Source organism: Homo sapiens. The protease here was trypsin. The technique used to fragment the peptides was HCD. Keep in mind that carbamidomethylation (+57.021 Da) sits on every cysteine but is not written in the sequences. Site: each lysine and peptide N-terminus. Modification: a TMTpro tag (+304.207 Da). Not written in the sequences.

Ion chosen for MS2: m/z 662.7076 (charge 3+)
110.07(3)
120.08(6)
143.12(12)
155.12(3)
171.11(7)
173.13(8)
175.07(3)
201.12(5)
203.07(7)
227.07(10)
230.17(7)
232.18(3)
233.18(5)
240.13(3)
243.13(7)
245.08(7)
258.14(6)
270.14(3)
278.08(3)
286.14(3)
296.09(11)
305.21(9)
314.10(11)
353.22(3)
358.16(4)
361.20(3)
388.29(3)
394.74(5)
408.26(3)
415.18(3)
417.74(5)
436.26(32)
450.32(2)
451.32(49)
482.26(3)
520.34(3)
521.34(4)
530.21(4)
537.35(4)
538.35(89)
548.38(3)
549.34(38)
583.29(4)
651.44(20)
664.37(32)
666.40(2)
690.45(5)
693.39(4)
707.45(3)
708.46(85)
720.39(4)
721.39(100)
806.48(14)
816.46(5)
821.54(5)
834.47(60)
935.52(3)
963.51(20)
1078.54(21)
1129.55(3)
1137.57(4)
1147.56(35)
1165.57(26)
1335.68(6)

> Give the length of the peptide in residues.
13 residues.

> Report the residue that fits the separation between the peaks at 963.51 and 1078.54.
gap=115.03; residue=aspartate (D); residue mass=115.03

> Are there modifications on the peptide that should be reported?
Yes, it carries deamidation on N3.

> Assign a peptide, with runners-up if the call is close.
- MLN[Deamidated]GLEDSIGLSK (very high)

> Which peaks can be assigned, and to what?
y1 +K 451.32; y2 +S 538.35; y3 +L 651.44; y4 +G 708.46; y5 +I 821.54; b1 +M 436.26; b2 +L 549.34; b3 +N[Deamidated] 664.37; b4 +G 721.39; b5 +L 834.47; b6 +E 963.51; b7 +D 1078.54; b8 +S 1165.57; b10 +IG 1335.68; y2-H2O 520.34; y4-H2O 690.45; b5-H2O 816.46; b8-H2O 1147.56; a1 408.26; a2 521.34; a4 693.39; a5 806.48; a6 935.52; a8 1137.57; GL-CO internal 143.12; GL internal 171.11; SI-CO internal 173.13; DS-CO internal 175.07; SI internal 201.12; DS internal 203.07; ED-H2O internal 227.07; SIG-H2O internal 240.13; LE internal 243.13; ED internal 245.08; SIG internal 258.14; LN[Deamidated]G internal 286.14; LED internal 358.16; N[Deamidated]GLE internal 415.18; whole tag 305.21

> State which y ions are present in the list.
y1, y2, y3, y4 and y5.

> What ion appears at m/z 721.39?
m/z 721.39 is due to b4, that is, the first 4 residues (MLNG), charge 1+.

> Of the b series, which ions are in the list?
b1, b2, b3, b4, b5, b6, b7, b8 and b10.